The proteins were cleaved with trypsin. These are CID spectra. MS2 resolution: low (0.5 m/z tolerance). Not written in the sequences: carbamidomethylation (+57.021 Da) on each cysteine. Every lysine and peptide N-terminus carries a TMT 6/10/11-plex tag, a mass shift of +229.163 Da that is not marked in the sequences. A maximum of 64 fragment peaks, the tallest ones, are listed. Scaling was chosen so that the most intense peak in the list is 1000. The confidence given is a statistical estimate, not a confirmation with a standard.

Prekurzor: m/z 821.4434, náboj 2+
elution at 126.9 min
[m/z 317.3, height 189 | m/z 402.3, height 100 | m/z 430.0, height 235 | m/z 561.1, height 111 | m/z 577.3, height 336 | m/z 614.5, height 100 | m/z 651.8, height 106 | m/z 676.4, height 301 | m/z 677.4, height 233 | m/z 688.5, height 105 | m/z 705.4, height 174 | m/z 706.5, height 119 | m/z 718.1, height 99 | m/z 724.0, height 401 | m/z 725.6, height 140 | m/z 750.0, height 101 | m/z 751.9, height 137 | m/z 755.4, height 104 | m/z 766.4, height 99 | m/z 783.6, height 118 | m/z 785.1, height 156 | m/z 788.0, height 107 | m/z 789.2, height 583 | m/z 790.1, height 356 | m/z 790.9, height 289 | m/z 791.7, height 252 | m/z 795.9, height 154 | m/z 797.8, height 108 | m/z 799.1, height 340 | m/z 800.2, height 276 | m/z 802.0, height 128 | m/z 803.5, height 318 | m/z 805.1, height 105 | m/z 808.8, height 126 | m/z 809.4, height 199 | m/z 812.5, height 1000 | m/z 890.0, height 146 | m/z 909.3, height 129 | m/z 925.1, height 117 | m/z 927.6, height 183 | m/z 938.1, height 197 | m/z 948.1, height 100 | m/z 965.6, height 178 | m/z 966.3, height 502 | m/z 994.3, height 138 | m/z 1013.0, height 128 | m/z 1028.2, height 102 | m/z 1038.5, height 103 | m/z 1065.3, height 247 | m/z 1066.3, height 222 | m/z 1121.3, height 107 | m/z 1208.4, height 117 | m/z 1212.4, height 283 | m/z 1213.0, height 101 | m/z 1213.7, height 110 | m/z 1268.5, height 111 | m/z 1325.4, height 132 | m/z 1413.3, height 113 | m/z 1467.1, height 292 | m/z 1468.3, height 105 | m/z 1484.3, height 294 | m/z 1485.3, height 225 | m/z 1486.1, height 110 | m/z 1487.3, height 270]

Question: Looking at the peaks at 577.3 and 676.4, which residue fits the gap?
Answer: The peaks are 99.1 apart, matching valine (V) with residue mass 99.1.

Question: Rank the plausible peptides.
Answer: SLFVNFTTQAER (99%)

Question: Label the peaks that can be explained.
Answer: 317.3 b_1, 402.3 a_2, 430.0 b_2, 577.3 b_3, 676.4 b_4, 705.4 y_6, 812.5 p-H2O(2+), 966.3 y_8, 1038.5 b_7, 1065.3 y_9, 1121.3 b_8-H2O, 1212.4 y_10, 1325.4 y_11

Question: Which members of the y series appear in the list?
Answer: y6, y8, y9, y10 and y11.

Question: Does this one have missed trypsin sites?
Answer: No site was missed.